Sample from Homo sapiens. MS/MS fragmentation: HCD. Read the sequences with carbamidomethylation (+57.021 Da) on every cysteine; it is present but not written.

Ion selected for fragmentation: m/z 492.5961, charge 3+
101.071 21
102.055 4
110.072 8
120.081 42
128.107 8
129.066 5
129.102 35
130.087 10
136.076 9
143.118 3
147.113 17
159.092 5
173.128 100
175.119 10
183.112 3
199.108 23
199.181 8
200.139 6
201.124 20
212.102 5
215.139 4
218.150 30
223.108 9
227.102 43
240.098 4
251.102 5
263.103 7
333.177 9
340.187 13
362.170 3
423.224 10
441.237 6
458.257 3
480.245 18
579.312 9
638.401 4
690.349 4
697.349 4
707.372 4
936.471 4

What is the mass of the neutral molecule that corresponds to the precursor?
(m/z − 1.00728) × 3 = 1474.766 Da.

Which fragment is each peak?
y1 +K at 147.113, y2 +A at 218.150, y3 +D at 333.177, y4 +F at 480.245, y5 +V at 579.312, y6 +Q at 707.372, y8 +TQ at 936.471, b2 +TV at 201.124, y1-H2O at 129.102, y1-NH3 at 130.087, y2-H2O at 200.139, y6-NH3 at 690.349, b2-H2O at 183.112, a2 at 173.128, int(PE-CO) at 199.108, int(LT) at 215.139, int(PE) at 227.102, int(FD) at 263.103, int(PEL) at 340.187, int(VFD) at 362.170, int(PELT) at 441.237, int(PELTQQ) at 697.349, imm. Q at 101.071, imm. E at 102.055, imm. F at 120.081

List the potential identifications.
TVPELTQQVFDAK (confidence 99%)